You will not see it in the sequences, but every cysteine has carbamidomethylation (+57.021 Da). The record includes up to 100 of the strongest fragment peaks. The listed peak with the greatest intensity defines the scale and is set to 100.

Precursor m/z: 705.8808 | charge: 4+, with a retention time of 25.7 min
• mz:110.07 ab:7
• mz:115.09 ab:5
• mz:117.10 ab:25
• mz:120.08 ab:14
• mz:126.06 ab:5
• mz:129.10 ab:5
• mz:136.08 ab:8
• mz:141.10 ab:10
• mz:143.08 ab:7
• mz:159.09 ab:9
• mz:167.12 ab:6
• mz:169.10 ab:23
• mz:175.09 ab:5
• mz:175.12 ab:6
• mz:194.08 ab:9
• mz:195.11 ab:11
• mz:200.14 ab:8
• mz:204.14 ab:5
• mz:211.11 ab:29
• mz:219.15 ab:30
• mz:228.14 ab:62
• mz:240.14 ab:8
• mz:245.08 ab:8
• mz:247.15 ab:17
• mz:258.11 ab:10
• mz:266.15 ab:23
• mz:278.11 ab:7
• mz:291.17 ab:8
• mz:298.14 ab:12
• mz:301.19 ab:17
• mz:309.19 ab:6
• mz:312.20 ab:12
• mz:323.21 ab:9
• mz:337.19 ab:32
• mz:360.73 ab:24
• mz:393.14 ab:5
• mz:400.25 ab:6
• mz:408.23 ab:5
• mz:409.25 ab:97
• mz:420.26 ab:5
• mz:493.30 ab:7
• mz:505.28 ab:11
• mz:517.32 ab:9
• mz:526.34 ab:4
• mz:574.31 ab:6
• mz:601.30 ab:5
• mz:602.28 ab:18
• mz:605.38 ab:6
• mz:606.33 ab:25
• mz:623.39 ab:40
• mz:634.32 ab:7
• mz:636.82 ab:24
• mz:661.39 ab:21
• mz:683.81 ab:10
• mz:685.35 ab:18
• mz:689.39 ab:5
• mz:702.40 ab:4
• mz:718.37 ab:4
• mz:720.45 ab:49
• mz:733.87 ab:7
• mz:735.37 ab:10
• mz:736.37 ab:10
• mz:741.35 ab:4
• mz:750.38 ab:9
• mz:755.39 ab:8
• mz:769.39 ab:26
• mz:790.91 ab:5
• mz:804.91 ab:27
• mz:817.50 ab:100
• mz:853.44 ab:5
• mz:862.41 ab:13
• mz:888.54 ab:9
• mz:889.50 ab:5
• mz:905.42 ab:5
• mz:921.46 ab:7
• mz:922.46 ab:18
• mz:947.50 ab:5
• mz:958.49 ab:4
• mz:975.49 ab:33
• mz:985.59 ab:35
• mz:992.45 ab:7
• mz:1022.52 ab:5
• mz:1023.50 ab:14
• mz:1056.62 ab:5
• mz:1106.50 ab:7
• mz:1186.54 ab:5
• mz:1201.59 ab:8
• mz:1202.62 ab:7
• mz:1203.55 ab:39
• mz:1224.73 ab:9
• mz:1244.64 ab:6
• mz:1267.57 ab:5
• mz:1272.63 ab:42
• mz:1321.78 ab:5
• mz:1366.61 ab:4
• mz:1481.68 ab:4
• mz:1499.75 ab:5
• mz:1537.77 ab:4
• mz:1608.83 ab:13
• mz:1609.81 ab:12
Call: VQPGENS[Formyl]VLHLPEAPPAAPAPPPPKPGK
Match confidence: 35%
Other contenders: another sequence or form (prob. 65%)
Peaks accounted for: Imm-H 110.07, int. AA-CO 115.09, y1-H2O 129.10, int. AP-CO 141.10, int. AA 143.08, int. PP-CO 167.12, int. AP 169.10, int. PP 195.11, a2 200.14, y2 204.14, b2-NH3 211.11, b2 228.14, int. PAA 240.14, int. APP 266.15, int. PEA 298.14, y3 301.19, y6 2+ 312.20, int. PPK 323.21, int. APPA 337.19, y7 2+ 360.73, int. PAAPA 408.23, y8 2+ 409.25, int. PPPK 420.26, y10 2+ 493.30, int. PPAAPA 505.28, int. PPPPK 517.32, y5 526.34, y6 623.39, y14 2+ 661.39, y7 720.45, b14 2+ 750.38, y8 817.50, y9 888.54, b19-NH3 2+ 958.49, y10 985.59, y11 1056.62, b11 1202.62, y13 1224.73, y14 1321.78, b14 1499.75

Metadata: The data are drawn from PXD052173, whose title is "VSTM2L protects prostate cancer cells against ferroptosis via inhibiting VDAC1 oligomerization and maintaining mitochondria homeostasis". The sample comes from Homo sapiens. The study asks how VSTM2L regulates ferroptosis in prostate cancer cells through VDAC1. Flag-tagged VDAC1 or VSTM2L was immunoprecipitated from overexpressing LNCaP cells and co-precipitated proteins were identified by mass spectrometry. Sample details: strain: LNCaP; material: cells; health: prostate cancer; genotype: overexpression of Flag-VDAC1; treatment: anti-Flag pull-down of VDAC1; extract: anti-Flag immunoprecipitate, gel bands. Digestion enzyme: trypsin. The mass spectrometer used was Q Exactive HF, with HCD as the fragmentation method.